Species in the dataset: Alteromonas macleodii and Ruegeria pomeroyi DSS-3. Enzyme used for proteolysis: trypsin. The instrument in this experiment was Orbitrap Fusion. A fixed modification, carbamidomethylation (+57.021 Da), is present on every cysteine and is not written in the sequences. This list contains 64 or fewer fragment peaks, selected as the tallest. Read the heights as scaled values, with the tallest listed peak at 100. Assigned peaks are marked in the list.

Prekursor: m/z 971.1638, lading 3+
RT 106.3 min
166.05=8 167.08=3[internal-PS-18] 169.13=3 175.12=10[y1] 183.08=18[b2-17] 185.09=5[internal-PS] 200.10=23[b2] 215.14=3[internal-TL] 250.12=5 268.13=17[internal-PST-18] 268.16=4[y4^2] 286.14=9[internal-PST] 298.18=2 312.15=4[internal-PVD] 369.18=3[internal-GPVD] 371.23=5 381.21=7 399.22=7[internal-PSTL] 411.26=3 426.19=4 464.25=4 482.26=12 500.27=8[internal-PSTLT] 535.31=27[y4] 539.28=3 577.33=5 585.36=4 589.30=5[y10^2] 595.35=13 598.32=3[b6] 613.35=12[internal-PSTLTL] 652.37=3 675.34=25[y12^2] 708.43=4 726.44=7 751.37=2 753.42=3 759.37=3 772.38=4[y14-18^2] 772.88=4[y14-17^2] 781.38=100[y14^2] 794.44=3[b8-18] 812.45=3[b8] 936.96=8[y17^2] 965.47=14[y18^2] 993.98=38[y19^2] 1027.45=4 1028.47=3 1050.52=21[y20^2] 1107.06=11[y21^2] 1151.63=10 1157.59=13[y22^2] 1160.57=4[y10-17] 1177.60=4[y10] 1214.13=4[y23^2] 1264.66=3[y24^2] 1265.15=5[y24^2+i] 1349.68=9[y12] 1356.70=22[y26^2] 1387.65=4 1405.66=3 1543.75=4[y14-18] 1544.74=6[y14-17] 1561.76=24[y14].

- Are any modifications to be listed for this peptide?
  Negative.

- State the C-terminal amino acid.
  R, that is, arginine.

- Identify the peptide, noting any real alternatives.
  * AQPSTLTLIGGPVDPDATPTEVTDFGRR, confident